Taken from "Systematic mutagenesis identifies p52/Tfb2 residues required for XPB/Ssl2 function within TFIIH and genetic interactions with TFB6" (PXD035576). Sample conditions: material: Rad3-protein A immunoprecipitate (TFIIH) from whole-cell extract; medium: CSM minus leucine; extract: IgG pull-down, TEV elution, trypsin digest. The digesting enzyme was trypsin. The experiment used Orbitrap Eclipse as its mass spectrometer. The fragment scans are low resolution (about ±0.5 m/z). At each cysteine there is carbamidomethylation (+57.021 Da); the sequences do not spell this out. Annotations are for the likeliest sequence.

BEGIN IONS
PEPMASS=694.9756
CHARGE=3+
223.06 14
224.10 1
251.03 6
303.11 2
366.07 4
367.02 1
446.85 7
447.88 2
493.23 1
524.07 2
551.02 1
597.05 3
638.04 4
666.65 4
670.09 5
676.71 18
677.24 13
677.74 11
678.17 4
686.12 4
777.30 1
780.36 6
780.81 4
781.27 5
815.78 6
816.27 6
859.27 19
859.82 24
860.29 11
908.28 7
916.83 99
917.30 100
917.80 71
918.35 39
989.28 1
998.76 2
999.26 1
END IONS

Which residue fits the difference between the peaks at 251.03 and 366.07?
Gap: 115.04 | Match: aspartate (D) | Residue mass: 115.03

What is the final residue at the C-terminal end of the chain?
Arginine, written R.

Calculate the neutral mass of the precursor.
Evaluating 3 × (m/z − 1.00728) gives 2081.905 Da.

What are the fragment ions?
y2 at 303.11, y6 at 777.30, y7 at 908.28, y12^2 at 780.36, y13^2 at 815.78, y14^2 at 859.82, y15^2 at 917.30, y16^2 at 998.76, b2 at 251.03, b3 at 366.07, a2 at 223.06, b3+i at 367.02

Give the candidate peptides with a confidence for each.
SYDSADFFEIMDMLDKR
Certainty: firm, 99%

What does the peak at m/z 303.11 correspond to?
m/z 303.11 represents y2, namely the last 2 residues (KR), charge 1+.

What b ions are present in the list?
b2 and b3.